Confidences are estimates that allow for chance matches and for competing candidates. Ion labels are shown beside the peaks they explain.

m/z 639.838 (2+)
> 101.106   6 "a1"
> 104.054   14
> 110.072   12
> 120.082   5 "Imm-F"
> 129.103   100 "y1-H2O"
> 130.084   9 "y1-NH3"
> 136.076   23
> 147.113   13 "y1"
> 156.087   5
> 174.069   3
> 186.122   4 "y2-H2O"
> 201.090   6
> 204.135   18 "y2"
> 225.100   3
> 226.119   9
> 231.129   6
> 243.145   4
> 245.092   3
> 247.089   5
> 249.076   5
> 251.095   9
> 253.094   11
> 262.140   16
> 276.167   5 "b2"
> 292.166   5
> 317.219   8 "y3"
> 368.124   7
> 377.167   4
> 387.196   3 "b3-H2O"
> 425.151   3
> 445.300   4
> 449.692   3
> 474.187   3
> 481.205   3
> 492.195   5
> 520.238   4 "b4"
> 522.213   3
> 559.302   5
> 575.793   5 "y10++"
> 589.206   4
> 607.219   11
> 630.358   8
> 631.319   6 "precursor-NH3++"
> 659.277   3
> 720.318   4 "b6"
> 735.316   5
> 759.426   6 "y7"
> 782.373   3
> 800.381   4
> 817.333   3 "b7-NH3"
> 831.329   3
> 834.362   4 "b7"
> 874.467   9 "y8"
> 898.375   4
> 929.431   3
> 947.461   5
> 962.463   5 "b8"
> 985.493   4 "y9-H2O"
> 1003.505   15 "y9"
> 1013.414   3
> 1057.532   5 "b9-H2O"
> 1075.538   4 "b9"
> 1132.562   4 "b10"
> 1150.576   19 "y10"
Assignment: KFEDEANKLGK
Estimated confidence: secure
Modifications: none
Explained intensity: 53%
Bond coverage: 9 of 10
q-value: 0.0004
Order not fixed by the main ion series: E5-A6

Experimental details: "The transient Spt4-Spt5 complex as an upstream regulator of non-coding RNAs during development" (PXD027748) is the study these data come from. Taxonomy: Paramecium tetraurelia. Recorded for this sample: material: whole-cell extract; time: beginning of sexual cycle (meiosis); medium: WGP medium, then starved; extract: anti-FLAG immunoprecipitate. The proteins had been digested by trypsin. Spectra from Q Exactive.